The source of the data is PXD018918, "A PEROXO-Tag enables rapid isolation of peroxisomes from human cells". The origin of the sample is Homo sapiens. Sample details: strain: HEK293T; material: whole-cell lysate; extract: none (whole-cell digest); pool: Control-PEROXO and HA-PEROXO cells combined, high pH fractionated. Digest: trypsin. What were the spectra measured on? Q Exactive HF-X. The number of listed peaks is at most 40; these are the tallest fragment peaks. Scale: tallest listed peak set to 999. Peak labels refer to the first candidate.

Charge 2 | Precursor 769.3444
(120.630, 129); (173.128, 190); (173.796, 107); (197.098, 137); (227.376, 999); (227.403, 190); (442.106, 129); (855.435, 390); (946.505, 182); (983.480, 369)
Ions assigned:
855.44  y7
983.48  y8
442.11  b3
Plausible peptides:
1) EYC(+45.99)IQAFESFVR (fairly high, 90%)
Mods: methylthio (MMTS) blocking on C3; Theoretical neutral mass: 1536.6741 Da; Mass error: +0.1 ppm; Share of listed intensity explained: 31%; Bonds covered: 3 of 11; Source protein: Cullin-associated NEDD8-dissociated protein 1 (CAND1, Q86VP6); Location: 273-284; Taxon: Homo sapiens; Measured neutral mass: 1536.674 Da; Order not shown by the fragments: E1-C3, A6-R12